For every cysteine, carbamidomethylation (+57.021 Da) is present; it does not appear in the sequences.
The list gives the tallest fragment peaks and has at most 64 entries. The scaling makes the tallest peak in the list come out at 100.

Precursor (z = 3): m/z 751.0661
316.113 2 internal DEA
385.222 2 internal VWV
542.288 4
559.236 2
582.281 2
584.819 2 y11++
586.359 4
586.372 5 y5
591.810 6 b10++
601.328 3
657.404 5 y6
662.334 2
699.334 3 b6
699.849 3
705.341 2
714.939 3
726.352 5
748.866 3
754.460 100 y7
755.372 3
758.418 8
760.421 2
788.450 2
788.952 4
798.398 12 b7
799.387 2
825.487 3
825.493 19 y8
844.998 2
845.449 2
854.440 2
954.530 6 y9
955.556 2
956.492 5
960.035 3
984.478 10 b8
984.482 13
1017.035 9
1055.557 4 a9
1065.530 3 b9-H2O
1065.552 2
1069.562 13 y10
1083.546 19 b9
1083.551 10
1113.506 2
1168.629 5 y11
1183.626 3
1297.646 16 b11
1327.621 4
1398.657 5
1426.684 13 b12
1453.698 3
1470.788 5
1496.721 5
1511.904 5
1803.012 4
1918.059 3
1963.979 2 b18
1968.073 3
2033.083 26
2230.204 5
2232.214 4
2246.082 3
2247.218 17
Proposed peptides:
* TQKPEDVWVVDEAPAANLIR | 99%
Chemical formula: C100H159N27O32
Monoisotopic mass: 2250.1644 Da
Explained intensity: 55%
Bond coverage: 11 of 19
Precursor neutral mass: 2250.176 Da

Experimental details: Digestion enzyme: trypsin. The peptides were measured on timsTOF HT.